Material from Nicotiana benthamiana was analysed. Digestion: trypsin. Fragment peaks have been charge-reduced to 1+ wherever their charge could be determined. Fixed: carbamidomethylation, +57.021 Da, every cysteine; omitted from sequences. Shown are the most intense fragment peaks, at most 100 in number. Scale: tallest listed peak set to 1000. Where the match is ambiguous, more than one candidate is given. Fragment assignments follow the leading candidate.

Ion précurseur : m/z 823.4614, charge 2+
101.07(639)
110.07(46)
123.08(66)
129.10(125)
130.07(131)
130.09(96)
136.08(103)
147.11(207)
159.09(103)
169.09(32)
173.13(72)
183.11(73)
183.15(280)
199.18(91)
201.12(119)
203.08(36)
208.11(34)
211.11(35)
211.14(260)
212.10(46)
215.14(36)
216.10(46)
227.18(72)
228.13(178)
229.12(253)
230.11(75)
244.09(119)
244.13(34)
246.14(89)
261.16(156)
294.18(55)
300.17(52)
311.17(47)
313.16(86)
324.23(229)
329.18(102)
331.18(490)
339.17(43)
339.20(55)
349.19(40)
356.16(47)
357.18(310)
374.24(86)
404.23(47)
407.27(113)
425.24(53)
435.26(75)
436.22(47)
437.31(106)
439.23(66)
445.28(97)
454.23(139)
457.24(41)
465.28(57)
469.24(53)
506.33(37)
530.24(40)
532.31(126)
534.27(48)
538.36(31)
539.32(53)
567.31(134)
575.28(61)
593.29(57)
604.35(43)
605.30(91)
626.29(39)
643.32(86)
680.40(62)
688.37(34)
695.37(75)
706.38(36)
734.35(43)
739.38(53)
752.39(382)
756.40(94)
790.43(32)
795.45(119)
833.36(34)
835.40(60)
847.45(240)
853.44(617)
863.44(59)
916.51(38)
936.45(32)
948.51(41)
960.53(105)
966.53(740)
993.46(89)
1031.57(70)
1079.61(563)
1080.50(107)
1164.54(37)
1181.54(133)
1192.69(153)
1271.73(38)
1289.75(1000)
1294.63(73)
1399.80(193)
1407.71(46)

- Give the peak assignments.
  147.11 (y1); 261.16 (y2); 374.24 (y3); 445.28 (y4); 532.31 (y5); 695.37 (y6); 752.39 (y7); 853.44 (y8); 966.53 (y9); 1079.61 (y10); 1192.69 (y11); 1289.75 (y12); 229.12 (b2); 357.18 (b3); 454.23 (b4); 567.31 (b5); 680.40 (b6); 129.10 (y1-H2O); 130.09 (y1-NH3); 244.13 (y2-NH3); 948.51 (y9-H2O); 1271.73 (y12-H2O); 1399.80 (y13-H2O); 211.11 (b2-H2O); 339.17 (b3-H2O); 436.22 (b4-H2O); 201.12 (a2); 329.18 (a3); 539.32 (a5); 183.15 (int. PI-CO); 199.18 (int. II-CO); 211.14 (int. PI); 215.14 (int. LT); 216.10 (int. DQ-CO); 227.18 (int. II); 228.13 (int. LN); 244.09 (int. DQ); 324.23 (int. PII); 339.20 (int. QPI); 437.31 (int. PIIL); 538.36 (int. PIILT); 101.07 (imm. Q); 136.08 (imm. Y)

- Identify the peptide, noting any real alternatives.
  {"LDQPIILTGYSALNK": 0.99}

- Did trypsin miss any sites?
  None were missed.

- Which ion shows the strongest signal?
  Peak at m/z 1289.75, assigned y12: the last 12 residues (PIILTGYSALNK), charge 1+.

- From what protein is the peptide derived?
  Acetyl-CoA carboxylase 1-like isoform X1 (LOC104245666, A0A1U7Y923, Nicotiana sylvestris), residues 1817 to 1831; it is shared, with other genes numbering 6.

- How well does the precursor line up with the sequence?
  Theoretical m/z 823.4616; mass error -0.3 ppm.